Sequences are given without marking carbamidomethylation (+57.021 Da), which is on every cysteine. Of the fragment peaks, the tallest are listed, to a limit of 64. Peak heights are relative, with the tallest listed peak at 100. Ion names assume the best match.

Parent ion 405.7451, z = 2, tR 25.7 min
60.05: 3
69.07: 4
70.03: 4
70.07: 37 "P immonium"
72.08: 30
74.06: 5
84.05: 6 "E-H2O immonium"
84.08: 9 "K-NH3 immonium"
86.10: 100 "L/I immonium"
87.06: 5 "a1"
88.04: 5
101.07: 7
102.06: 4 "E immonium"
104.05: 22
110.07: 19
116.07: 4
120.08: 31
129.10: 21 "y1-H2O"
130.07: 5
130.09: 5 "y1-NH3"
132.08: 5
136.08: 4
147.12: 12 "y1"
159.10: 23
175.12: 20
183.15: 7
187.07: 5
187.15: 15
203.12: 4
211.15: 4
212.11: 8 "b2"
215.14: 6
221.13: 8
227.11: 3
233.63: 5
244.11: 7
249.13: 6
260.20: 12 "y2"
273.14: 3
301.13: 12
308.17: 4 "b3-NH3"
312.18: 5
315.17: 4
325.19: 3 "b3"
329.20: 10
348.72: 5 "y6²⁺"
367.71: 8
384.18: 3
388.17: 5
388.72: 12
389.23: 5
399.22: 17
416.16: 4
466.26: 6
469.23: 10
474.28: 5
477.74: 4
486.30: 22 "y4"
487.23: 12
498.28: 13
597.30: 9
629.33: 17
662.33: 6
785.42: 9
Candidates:
1) NPLPELK | 70%
Measured neutral mass: 809.476 Da

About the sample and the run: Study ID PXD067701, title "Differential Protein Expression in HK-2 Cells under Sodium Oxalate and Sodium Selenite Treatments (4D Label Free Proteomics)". Organism of origin: Homo sapiens. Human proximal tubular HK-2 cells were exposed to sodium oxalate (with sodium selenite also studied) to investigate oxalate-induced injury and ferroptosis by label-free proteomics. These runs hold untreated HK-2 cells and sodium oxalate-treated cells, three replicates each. Protease for the digest: trypsin. Fragmentation: HCD; instrument: Q Exactive.